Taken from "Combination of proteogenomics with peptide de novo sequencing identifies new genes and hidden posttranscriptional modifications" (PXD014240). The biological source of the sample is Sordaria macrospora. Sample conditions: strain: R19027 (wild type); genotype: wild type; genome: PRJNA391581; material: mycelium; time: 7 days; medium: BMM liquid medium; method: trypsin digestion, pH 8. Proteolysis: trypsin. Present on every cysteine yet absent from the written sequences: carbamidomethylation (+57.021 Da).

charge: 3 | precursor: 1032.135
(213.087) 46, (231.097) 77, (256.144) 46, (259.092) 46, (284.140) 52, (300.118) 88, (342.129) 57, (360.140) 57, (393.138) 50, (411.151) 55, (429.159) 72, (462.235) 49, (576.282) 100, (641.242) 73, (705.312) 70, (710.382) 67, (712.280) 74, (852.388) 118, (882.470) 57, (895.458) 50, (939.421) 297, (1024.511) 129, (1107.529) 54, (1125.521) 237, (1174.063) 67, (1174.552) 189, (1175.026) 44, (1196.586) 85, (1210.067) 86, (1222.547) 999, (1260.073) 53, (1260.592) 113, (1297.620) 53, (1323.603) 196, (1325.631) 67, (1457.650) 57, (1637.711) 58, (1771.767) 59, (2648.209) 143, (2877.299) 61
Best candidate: ESTEETAPLRLDDGQETPWSFENWEK (very likely)
Calculated mass: 3093.3840 Da
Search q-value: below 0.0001
Source protein: Vacuolar protein sorting-associated protein (SMACR_09548, A0A8S8ZY54)
Location: 1940-1965
Organism: Sordaria macrospora
Observed mass: 3093.383 Da
Residues whose order the peaks leave open: E1-E4, E5-A7, P8-D13, G14-E16, W24-K26
Marked peaks: 462.235: y3+, 576.282: y4+, 705.312: y5+, 852.388: y6+, 939.421: y7+, 1125.521: y8+, 1222.547: y9+, 1323.603: y10+, 1637.711: y13+, 1174.063: y19++, 2648.209: y22+, 1457.650: b13+, 1771.767: b16+, 1260.073: b22++, 300.118: b3-H2O+, 429.159: b4-H2O+, 1325.631: b12-NH3+, 213.087: int TE-H2O, 231.097: int TE, 256.144: int PW-CO, 259.092: int EE, 284.140: int PW, 342.129: int TEE-H2O, 360.140: int TEE, 710.382: int PLRLDD